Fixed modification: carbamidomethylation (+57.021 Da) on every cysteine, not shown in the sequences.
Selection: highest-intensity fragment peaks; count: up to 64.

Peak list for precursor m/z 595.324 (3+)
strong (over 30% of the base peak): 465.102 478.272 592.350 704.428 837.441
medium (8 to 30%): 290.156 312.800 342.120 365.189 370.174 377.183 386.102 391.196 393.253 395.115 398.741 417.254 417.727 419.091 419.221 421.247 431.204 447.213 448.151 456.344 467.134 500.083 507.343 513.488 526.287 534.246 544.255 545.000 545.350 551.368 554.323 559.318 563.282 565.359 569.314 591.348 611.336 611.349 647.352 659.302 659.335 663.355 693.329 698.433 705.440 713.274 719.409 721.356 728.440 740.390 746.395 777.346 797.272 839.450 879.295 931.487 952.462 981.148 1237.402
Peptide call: LLHGLGLQDPEGFLFK (very likely)
Mods: none | Theoretical neutral mass: 1782.9669 Da | Observed mass: 1782.950 Da
Peaks accounted for: y4 554.32 | y5 611.35 | y6 740.39 | y7 837.44 | y7²⁺ 419.22 | y8 952.46 | b4 421.25 | b6 591.35 | b7 704.43 | a4 393.25

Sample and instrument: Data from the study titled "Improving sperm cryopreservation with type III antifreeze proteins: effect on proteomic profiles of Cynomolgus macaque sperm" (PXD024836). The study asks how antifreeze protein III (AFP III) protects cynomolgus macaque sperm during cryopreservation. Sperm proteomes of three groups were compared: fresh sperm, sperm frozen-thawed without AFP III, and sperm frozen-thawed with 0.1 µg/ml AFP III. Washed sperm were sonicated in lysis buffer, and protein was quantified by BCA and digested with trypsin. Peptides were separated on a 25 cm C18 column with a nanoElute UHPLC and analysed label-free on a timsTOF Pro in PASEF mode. Recorded for this sample: organism: Macaca fascicularis; material: sperm. enzyme=trypsin. The measurements were made on timsTOF Pro.